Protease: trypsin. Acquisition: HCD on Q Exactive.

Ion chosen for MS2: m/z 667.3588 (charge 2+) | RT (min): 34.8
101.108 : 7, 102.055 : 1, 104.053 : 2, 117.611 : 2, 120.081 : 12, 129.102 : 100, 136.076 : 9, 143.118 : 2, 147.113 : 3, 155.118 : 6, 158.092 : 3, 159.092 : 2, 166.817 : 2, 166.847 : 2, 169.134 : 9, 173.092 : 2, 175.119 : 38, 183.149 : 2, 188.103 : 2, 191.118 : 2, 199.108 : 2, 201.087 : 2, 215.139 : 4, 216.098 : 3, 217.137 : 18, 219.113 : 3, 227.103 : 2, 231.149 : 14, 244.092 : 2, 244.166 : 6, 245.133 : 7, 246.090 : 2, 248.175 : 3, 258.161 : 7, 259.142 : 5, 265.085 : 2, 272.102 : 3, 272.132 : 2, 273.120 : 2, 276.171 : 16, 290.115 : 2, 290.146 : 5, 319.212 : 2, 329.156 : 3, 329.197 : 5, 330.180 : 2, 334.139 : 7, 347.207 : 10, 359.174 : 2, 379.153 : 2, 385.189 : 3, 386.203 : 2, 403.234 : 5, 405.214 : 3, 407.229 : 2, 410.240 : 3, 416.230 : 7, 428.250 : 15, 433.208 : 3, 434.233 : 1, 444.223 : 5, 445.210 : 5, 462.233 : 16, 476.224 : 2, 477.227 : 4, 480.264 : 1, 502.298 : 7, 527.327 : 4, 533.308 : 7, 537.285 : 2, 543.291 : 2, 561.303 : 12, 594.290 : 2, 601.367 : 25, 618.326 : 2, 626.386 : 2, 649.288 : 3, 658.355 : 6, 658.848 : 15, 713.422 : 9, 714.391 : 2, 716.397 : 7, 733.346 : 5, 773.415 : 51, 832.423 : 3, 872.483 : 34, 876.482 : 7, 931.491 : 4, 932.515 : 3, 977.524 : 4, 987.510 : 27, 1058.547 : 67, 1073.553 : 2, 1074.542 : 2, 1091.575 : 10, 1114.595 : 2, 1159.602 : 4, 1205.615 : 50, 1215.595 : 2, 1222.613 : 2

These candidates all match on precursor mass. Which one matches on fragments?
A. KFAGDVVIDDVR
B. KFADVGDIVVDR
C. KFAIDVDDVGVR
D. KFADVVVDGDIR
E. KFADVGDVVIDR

Result: E, KFADVGDVVIDR.

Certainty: 99%
Fragment matches: y1 at 175.119 | y2 at 290.146 | y3 at 403.234 | y4 at 502.298 | y5 at 601.367 | y6 at 716.397 | y7 at 773.415 | y8 at 872.483 | y9 at 987.510 | y10 at 1058.547 | y11 at 1205.615 | b2 at 276.171 | b3 at 347.207 | b4 at 462.233 | b5 at 561.303 | b6 at 618.326 | b7 at 733.346 | b8 at 832.423 | b9 at 931.491 | b11 at 1159.602 | y1-NH3 at 158.092 | y2-H2O at 272.132 | y2-NH3 at 273.120 | y3-NH3 at 386.203 | b2-H2O at 258.161 | b2-NH3 at 259.142 | b3-H2O at 329.197 | b3-NH3 at 330.180 | b4-H2O at 444.223 | b4-NH3 at 445.210 | b5-H2O at 543.291 | a1 at 101.108 | a2 at 248.175 | a3 at 319.212 | a5 at 533.308 | parent-H2O^2 at 658.355 | parent-NH3^2 at 658.848 | int(FA-CO) at 191.118 | int(FA) at 219.113 | int(FAD) at 334.139 | int(FADV) at 433.208 | Imm-F at 120.081